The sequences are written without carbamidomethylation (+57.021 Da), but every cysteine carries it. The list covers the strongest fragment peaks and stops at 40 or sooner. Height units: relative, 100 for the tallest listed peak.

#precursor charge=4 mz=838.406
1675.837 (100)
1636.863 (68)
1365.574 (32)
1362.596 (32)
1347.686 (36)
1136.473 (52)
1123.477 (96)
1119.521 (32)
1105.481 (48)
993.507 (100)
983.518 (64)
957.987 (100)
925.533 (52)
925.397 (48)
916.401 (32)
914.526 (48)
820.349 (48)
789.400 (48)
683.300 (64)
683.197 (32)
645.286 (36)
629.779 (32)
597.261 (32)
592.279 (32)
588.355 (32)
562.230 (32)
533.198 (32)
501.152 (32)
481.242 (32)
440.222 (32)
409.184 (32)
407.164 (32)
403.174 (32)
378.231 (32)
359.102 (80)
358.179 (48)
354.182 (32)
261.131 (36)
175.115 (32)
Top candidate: ELAEHNGAEGDLEADYQAASDHLNLVQTALR
Reliability: possible, 60%
Measured neutral mass: 3349.595 Da
Explained peaks:
- 957.987: y17++
- 993.507: y18++
- 1123.477: b11
- 1636.863: y15
- 683.300: b13++
- 914.526: y8
- 403.174: b8-NH3++
- 562.230: b11++
- 588.355: y5
- 1365.574: b13

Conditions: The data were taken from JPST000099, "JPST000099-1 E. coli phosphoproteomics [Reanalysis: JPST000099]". Taxonomy: Escherichia coli. Sample conditions: extract: phosphopeptide enrichment. Peptides were produced with trypsin as the protease. The data come from TripleTOF 5600.